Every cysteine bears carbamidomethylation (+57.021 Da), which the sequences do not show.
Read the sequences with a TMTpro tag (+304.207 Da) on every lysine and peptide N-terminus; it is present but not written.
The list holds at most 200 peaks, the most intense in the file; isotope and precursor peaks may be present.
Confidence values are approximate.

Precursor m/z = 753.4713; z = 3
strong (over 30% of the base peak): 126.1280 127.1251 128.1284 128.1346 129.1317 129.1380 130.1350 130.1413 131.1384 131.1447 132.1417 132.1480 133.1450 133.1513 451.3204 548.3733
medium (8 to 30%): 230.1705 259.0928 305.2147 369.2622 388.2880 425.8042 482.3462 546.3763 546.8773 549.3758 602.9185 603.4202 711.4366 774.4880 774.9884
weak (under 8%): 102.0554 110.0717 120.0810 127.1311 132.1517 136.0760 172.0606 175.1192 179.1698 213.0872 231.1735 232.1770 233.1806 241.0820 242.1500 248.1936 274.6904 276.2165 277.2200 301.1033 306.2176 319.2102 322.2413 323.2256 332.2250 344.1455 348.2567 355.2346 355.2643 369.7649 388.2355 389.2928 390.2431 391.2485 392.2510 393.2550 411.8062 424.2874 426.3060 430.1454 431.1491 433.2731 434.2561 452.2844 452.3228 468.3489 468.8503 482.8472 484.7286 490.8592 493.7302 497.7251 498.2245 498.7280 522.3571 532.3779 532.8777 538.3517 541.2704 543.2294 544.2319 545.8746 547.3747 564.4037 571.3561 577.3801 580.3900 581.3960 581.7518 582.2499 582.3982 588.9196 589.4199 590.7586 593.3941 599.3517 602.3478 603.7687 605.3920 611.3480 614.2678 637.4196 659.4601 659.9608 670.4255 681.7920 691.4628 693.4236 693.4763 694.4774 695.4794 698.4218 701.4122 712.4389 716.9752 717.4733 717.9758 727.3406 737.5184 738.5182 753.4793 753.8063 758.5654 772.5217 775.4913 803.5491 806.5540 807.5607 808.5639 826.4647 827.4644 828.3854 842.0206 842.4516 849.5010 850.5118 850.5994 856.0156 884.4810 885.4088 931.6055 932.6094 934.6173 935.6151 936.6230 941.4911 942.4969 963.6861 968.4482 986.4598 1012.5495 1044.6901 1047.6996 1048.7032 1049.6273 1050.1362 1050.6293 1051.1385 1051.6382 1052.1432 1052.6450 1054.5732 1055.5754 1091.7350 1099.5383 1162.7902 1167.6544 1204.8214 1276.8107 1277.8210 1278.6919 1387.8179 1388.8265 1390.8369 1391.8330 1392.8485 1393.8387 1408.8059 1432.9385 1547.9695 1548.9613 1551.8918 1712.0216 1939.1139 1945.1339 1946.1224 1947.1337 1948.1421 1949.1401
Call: KIIQLLDDYPK - confident
PTMs: only the fixed ones
Formula: C87[13C]21H179N17[15N]6O27
Theoretical neutral mass: 2257.3867 Da
Precursor error: +2.4 ppm
Bond coverage: 10 of 10
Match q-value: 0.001
Peptide ends: one end was not made by the enzyme
Residues the ladder does not order: none
Fragment annotation:
  451.3204 y1 +K
  548.3733 y2 +P
  274.6904 y2(2+)
  711.4366 y3 +Y
  826.4647 y4 +D
  941.4911 y5 +D
  1054.5732 y6 +L
  1167.6544 y7 +L
  1408.8059 y9 +IQ
  737.5184 b1 +K
  369.2622 b1(2+)
  850.5994 b2 +I
  425.8042 b2(2+)
  963.6861 b3 +I
  482.3462 b3(2+)
  1091.7350 b4 +Q
  546.3763 b4(2+)
  1204.8214 b5 +L
  602.9185 b5(2+)
  659.4601 b6(2+) +L
  1432.9385 b7 +D
  716.9752 b7(2+)
  1547.9695 b8 +D
  774.4880 b8(2+)
  856.0156 b9(2+) +Y
  693.4236 y3-H2O
  1278.6919 y8-NH3
  242.1500 int. IQ
  344.1455 int. LDD
  355.2346 int. IIQ
  136.0760 immonium Y
  305.2147 tag ion
  126.1280 reporter
  127.1251 reporter
  127.1311 reporter
  128.1284 reporter
  128.1346 reporter
  129.1317 reporter
  129.1380 reporter
  130.1350 reporter
  130.1413 reporter
  131.1384 reporter
  131.1447 reporter
  132.1417 reporter
  132.1480 reporter
  132.1517 reporter
  133.1450 reporter
  133.1513 reporter
  306.2176 tag ion+i
  369.7649 b1(2+)+i
  426.3060 b2(2+)+i
  452.3228 y1+i
  482.8472 b3(2+)+i
  546.8773 b4(2+)+i
  547.3747 b4(2+)+2i
  549.3758 y2+i
  603.4202 b5(2+)+i
  659.9608 b6(2+)+i
  712.4389 y3+i
  717.4733 b7(2+)+i
  717.9758 b7(2+)+2i
  738.5182 b1+i
  774.9884 b8(2+)+i
  775.4913 b8(2+)+2i
  827.4644 y4+i
  942.4969 y5+i
  1055.5754 y6+i
  1548.9613 b8+i

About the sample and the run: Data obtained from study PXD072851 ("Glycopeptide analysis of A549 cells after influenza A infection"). Recorded for this sample: organism: Homo sapiens; influenza A virus; strain: A549; material: cells; fraction: F14. The peptides come from proteins digested with trypsin. The fragments were produced by HCD.